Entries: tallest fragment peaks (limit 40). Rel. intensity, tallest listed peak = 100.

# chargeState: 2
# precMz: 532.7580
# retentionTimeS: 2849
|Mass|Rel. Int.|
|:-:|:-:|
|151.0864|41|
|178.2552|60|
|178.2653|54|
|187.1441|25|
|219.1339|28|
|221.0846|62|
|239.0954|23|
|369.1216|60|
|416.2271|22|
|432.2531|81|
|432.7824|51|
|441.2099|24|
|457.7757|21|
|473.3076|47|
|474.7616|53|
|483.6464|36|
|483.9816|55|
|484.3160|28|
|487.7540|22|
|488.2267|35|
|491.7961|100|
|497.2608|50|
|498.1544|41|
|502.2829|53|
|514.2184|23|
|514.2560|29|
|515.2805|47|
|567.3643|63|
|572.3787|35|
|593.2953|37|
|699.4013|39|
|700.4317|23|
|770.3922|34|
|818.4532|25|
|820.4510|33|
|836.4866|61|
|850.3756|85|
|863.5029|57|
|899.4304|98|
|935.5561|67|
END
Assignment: TIM(+15.99)AHVTEF (fairly high)
Mods: oxidation on M3 | Formula: C47H73N11O15S | Calculated monoisotopic mass: 1063.5008 Da | Precursor mass error: +0.6 ppm | Backbone bonds with an ion: 3 of 8 | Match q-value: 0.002 | Protein match: E3 SUMO-protein ligase ZNF451 (ZNF451, Q9Y4E5) | Location: 545-553 | Organism: Homo sapiens | Neutral mass: 1063.501 Da
Assigned peaks: y_7 850.3756 | b_7 770.3922 | b_8 899.4304 | b_8-H2O 2+ 441.2099 | a_2 187.1441
Another precursor seems to contribute: TTYQVKVQV, 2+, precursor 533.30. Ions: y_4 473.3076 | y_5 572.3787 | b_5 593.2953 | y_6 700.4317 | b_7 820.4510 | y_7 863.5029

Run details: Source organism: Homo sapiens. Experimental condition: material: brain tumor tissue; clinical group: medulloblastoma; extract: HLA class I immunoprecipitation (W6/32). No protease digestion was performed before the peptides were measured. Instrument and fragmentation method: Orbitrap Fusion Lumos, CID.